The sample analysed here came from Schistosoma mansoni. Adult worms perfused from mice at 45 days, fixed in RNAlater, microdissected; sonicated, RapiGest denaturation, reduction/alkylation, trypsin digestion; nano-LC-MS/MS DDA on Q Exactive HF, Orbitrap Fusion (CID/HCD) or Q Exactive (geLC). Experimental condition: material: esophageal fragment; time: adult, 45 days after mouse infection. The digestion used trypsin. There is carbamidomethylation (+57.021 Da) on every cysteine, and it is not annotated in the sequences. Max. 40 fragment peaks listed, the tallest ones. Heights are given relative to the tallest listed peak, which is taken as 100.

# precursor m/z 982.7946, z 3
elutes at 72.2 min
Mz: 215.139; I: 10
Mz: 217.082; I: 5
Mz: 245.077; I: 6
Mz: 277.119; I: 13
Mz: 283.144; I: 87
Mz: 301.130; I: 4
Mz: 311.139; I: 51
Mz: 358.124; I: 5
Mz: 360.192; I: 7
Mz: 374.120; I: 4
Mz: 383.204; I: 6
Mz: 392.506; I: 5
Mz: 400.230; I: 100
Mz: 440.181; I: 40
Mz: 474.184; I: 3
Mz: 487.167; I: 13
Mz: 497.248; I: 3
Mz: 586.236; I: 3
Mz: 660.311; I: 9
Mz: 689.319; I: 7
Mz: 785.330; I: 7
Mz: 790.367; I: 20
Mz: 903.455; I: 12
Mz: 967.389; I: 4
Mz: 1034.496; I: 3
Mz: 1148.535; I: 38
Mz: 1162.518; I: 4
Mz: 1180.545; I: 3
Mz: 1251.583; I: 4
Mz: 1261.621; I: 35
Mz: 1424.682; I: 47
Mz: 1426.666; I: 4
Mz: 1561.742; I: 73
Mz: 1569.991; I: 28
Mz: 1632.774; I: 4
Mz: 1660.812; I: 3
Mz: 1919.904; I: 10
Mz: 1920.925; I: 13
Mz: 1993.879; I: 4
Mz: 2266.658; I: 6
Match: YFEITDEQPYVHYINMLTSSDPQR
Match confidence: 0.99
Modifications: none
Elemental formula: C132H192N32O43S
Precursor mass error: +2.6 ppm
Intensity explained: 85%
Backbone bonds with an ion: 13 of 23
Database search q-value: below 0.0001
Source protein: Coronin (A0A3Q0KCF9)
Taxon: Schistosoma mansoni
Order not shown by the fragments: Y1-F2, I4-Q8, P9-Y10, S19-D21, P22-R24
Explained peaks:
m/z 215.139: internal-IT
m/z 217.082: internal-TD
m/z 245.077: internal-DE
m/z 277.119: internal-FE
m/z 283.144: a(2)
m/z 301.130: internal-HY
m/z 311.139: b(2)
m/z 360.192: internal-PYV
m/z 383.204: y(3)-NH3
m/z 400.230: y(3)
m/z 440.181: b(3)
m/z 474.184: internal-TDEQ
m/z 497.248: y(4)-H2O
m/z 660.311: internal-PYVHY
m/z 689.319: y(6)
m/z 790.367: y(7)
m/z 903.455: y(8)
m/z 1034.496: y(9)
m/z 1148.535: y(10)
m/z 1261.621: y(11)
m/z 1424.682: y(12)
m/z 1561.742: y(13)
m/z 1660.812: y(14)
m/z 1920.925: y(16)